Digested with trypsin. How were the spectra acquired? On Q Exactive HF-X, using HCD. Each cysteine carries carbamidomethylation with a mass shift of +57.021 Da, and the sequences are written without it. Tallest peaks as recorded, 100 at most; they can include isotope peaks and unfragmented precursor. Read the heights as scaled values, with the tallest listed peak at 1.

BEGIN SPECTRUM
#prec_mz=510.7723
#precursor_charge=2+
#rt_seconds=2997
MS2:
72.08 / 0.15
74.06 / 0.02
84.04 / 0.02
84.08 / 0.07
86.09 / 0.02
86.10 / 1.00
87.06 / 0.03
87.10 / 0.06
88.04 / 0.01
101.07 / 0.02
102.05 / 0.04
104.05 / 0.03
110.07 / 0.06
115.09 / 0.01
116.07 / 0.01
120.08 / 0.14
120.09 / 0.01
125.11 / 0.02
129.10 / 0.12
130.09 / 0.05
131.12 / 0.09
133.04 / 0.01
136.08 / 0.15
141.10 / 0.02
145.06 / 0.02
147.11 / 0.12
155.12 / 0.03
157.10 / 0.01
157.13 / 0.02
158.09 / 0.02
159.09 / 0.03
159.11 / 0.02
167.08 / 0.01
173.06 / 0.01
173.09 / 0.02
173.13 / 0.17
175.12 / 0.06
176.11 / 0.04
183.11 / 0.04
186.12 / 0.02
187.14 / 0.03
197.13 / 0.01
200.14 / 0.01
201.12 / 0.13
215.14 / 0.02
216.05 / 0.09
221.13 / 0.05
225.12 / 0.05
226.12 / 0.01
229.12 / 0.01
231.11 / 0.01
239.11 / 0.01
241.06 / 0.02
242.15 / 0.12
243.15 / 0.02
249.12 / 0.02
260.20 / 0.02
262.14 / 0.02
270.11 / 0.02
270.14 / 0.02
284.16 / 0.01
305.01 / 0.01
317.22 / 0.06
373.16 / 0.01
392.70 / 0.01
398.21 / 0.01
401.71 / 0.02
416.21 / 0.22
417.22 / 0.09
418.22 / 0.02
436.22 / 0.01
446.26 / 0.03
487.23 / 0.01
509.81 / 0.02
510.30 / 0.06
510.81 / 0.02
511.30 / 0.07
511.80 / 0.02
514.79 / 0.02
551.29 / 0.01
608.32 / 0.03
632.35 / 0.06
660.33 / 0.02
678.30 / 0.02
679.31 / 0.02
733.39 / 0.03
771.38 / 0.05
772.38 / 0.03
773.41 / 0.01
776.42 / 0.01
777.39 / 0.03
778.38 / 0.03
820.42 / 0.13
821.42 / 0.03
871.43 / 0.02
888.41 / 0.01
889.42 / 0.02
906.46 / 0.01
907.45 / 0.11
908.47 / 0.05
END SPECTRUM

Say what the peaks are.
ion	m/z
y1 +K	147.11
y2 +I	260.20
y3 +G	317.22
y4 +E	446.26
y5 +W	632.35
y6 +T	733.39
y7 +S	820.42
y8 +S	907.45
b2 +LS	201.12
y1-H2O	129.10
y1-NH3	130.09
y7-H2O(2+)	401.71
b2-H2O	183.11
b3-H2O	270.14
a2	173.13
T immonium	74.06
E-H2O immonium	84.04
K-NH3 immonium	84.08
L/I immonium	86.10
E immonium	102.05
W immonium	159.09
L/I immonium iso1	87.10
y7 iso1	821.42

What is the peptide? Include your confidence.
LSSTWEGIK (very high, 99%)

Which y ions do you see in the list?
y1, y2, y3, y4, y5, y6, y7 and y8.

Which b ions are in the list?
b2.

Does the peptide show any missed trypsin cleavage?
No missed sites.

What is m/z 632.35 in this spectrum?
m/z 632.35 is labelled y5, which refers to the last 5 residues (WEGIK), charge 1+.